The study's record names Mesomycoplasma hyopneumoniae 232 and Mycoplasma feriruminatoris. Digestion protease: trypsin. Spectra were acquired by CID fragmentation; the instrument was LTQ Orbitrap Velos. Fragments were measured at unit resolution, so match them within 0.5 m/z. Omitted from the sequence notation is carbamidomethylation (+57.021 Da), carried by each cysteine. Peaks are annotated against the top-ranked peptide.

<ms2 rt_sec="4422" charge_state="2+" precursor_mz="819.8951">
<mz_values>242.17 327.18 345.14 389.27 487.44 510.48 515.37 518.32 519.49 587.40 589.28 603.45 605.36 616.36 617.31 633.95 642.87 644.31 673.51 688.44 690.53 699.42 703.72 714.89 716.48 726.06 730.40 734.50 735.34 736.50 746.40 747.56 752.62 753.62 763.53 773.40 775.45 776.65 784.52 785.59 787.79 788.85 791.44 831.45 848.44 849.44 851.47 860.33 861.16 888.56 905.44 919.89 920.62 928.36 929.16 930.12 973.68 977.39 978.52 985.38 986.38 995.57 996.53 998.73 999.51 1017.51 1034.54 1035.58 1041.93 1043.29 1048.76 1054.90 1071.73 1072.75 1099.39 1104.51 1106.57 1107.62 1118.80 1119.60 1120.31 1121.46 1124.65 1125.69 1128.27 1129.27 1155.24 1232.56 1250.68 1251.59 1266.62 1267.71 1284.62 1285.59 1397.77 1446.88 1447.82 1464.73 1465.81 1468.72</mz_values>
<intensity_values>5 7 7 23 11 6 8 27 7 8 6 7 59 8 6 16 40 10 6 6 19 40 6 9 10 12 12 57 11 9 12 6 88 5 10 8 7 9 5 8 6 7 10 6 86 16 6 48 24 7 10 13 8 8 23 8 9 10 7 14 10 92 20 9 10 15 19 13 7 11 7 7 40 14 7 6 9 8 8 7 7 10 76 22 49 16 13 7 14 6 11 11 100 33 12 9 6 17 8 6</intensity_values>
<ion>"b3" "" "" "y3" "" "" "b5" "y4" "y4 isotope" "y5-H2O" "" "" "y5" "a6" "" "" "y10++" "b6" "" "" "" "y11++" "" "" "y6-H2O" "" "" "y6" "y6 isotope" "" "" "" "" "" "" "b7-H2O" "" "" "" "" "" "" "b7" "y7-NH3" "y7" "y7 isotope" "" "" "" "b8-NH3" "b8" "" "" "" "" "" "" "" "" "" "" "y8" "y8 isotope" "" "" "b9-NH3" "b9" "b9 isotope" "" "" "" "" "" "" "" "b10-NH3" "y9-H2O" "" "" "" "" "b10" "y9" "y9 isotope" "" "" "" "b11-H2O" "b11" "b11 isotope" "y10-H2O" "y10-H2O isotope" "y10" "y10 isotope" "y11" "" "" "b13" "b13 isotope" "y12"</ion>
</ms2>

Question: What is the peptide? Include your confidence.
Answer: {"GIALCEFNESETIR": "secure"}

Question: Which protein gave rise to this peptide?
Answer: UvrABC system protein A (uvrA, Q601B4, Mesomycoplasma hyopneumoniae), residues 237 to 250.

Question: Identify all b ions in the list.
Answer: b3, b5, b6, b7, b8, b9, b10, b11 and b13.

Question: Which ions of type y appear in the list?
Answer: y3, y4, y5, y6, y7, y8, y9, y10, y11 and y12.

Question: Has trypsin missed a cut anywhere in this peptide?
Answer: Zero.